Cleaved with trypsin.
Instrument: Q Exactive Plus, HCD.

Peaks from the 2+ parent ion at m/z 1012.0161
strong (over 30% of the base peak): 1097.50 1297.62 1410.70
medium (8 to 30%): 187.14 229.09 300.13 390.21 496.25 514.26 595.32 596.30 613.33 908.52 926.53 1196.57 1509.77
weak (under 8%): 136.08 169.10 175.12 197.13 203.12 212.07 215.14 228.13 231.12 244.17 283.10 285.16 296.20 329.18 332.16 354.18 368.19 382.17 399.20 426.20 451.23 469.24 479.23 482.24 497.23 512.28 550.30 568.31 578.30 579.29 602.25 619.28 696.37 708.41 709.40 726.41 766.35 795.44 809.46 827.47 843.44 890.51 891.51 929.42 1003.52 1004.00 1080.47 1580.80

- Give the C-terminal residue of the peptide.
  Arginine, R.

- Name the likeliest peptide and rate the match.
  TINNAVITVPAYFNDSQR [near certain]

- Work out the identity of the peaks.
  175.12 -> y1 | 390.21 -> y3 | 619.28 -> y5 | 766.35 -> y6 | 929.42 -> y7 | 1097.50 -> y9 | 1196.57 -> y10 | 1297.62 -> y11 | 1410.70 -> y12 | 1509.77 -> y13 | 1580.80 -> y14 | 215.14 -> b2 | 329.18 -> b3 | 514.26 -> b5 | 613.33 -> b6 | 726.41 -> b7 | 827.47 -> b8 | 926.53 -> b9 | 602.25 -> y5-NH3 | 1080.47 -> y9-NH3 | 197.13 -> b2-H2O | 426.20 -> b4-NH3 | 496.25 -> b5-H2O | 497.23 -> b5-NH3 | 595.32 -> b6-H2O | 596.30 -> b6-NH3 | 708.41 -> b7-H2O | 809.46 -> b8-H2O | 908.52 -> b9-H2O | 187.14 -> a2 | 169.10 -> internal-PA | 228.13 -> internal-IN | 229.09 -> internal-NN | 285.16 -> internal-NAV | 300.13 -> internal-NNA | 332.16 -> internal-PAY | 382.17 -> internal-AYF | 399.20 -> internal-NNAV | 479.23 -> internal-PAYF | 136.08 -> Imm-Y

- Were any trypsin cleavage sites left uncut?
  The peptide contains none.